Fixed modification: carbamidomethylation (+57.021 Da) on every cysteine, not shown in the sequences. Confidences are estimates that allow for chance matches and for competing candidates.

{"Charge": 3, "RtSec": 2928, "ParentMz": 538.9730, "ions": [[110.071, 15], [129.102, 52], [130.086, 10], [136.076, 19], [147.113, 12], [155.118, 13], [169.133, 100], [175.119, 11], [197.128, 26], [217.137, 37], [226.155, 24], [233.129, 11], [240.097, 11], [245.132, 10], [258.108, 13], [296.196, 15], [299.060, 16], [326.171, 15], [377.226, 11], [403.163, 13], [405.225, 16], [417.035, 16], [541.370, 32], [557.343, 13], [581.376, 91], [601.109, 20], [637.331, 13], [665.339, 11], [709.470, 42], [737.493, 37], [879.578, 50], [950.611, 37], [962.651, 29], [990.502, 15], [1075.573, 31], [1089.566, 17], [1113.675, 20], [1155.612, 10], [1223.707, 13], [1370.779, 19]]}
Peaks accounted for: 175.119 [y1] | 581.376 [y5] | 709.470 [y6] | 879.578 [y8] | 950.611 [y9] | 1113.675 [y10] | 557.343 [y10²⁺] | 1370.779 [y12] | 245.132 [b2] | 217.137 [a2] | 136.076 [imm Y]
Peptide: LMEQYAGIKPPVLR
Certainty: 99%
Chemical formula: C74H123N19O19S
Monoisotopic mass: 1613.8963 Da
Cleavages seen: 7 of 13
Source protein: Angiotensin-converting enzyme (LOC408536, A0A7M7IMZ9)
Position in protein: 499-512
Taxon: Apis mellifera

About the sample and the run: Material from Apis mellifera was analysed. Proteins were cut into peptides with trypsin. The instrument was Q Exactive.